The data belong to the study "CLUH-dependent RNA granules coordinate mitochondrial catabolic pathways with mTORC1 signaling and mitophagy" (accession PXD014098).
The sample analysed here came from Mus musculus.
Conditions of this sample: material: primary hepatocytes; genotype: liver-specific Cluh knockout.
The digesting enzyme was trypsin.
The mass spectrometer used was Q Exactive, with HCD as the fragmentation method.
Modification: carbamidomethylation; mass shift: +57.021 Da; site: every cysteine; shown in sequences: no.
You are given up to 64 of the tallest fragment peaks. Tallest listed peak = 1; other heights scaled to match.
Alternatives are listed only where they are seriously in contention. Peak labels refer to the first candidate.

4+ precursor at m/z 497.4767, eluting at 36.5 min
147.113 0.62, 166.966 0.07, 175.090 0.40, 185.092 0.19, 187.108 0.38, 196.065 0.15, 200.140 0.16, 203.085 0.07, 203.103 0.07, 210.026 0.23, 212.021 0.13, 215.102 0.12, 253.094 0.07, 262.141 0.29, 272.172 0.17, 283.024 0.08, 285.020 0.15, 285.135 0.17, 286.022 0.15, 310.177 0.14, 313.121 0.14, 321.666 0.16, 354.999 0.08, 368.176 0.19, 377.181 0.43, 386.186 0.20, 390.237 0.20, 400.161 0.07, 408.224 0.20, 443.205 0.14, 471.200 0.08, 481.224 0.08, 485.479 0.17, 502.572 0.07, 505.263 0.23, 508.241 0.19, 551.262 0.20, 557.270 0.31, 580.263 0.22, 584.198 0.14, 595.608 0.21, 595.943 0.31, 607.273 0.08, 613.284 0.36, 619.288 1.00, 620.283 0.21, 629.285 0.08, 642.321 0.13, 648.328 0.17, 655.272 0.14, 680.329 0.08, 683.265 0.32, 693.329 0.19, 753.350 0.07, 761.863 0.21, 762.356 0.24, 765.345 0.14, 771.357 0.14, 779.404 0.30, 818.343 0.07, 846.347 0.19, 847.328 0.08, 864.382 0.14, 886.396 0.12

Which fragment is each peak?
147.113 y1
175.090 a2
187.108 y3-NH3++
203.085 b2
253.094 HD internal
262.141 y2
285.135 FH internal
321.666 y5++
377.181 y6-H2O++
386.186 y6++
390.237 y3
400.161 DFH internal
471.200 ADFH internal
505.263 y4
508.241 y12+++
551.262 b9++
557.270 y13+++
595.608 y14+++
595.943 y14+++ M+1
619.288 y15+++
620.283 y10-H2O++
629.285 y10++
642.321 y5
693.329 y11++
753.350 y6-H2O
761.863 y12++
771.357 y6
886.396 y7

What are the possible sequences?
MADFHKEELDEHDKDK
Posterior probability: 0.99
Could also be: nothing close